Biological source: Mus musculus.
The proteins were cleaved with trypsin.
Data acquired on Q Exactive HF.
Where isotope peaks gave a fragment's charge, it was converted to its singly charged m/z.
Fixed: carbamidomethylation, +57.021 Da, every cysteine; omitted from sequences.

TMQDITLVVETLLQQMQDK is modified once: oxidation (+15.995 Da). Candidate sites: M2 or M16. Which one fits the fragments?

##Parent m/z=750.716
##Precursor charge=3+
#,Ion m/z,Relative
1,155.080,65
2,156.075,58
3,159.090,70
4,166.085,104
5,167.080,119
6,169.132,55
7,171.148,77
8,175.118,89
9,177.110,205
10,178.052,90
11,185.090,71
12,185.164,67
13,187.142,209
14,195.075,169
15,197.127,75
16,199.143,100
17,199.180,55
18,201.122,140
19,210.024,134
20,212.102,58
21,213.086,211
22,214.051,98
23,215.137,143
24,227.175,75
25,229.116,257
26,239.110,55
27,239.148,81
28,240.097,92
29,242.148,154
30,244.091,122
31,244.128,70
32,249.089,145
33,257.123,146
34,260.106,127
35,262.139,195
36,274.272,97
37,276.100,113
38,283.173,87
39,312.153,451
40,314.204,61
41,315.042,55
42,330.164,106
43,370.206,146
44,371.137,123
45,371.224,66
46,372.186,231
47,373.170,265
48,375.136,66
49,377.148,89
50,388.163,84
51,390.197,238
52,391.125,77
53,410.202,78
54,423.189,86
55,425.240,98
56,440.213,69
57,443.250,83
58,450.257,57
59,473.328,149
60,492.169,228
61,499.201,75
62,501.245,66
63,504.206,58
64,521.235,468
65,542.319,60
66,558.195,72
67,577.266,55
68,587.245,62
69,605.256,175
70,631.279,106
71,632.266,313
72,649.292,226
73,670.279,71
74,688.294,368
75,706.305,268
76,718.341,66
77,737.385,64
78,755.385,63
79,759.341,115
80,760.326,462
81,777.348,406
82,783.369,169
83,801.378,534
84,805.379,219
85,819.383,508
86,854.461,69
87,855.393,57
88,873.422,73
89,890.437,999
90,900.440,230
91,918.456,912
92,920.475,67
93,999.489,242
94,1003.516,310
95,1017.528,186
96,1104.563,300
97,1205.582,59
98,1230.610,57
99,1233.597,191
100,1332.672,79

Ion(s) b7 at 819.383, y7 at 890.437 and b8 at 918.456: match for M2, no match for M16. TM[+15.9949]QDITLVVETLLQQMQDK, with M2 as the site.

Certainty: 99%
Ions assigned:
262.139,y2
390.197,y3
521.235,y4
649.292,y5
777.348,y6
890.437,y7
1003.516,y8
1104.563,y9
1233.597,y10
1332.672,y11
249.089,b2
377.148,b3
492.169,b4
605.256,b5
706.305,b6
819.383,b7
918.456,b8
1017.528,b9
244.128,y2-H2O
372.186,y3-H2O
373.170,y3-NH3
504.206,y4-NH3
631.279,y5-H2O
632.266,y5-NH3
759.341,y6-H2O
760.326,y6-NH3
873.422,y7-NH3
185.090,b2-CH4SO
587.245,b5-H2O
688.294,b6-H2O
755.385,b7-CH4SO
801.378,b7-H2O
854.461,b8-CH4SO
900.440,b8-H2O
577.266,a5
171.148,int VV-CO
187.142,int IT-CO
197.127,int IT-H2O
199.143,int VV
199.180,int LL-CO
201.122,int DI-CO
215.137,int IT
227.175,int LL
229.116,int DI
242.148,int LQ
244.091,int QD
257.123,int QQ
260.106,int QM
276.100,int M[+15.9949]Q
312.153,int DIT-H2O
314.204,int TLV
330.164,int DIT
370.206,int LQQ
388.163,int QQM
391.125,int M[+15.9949]QD
443.250,int DITL
501.245,int LQQM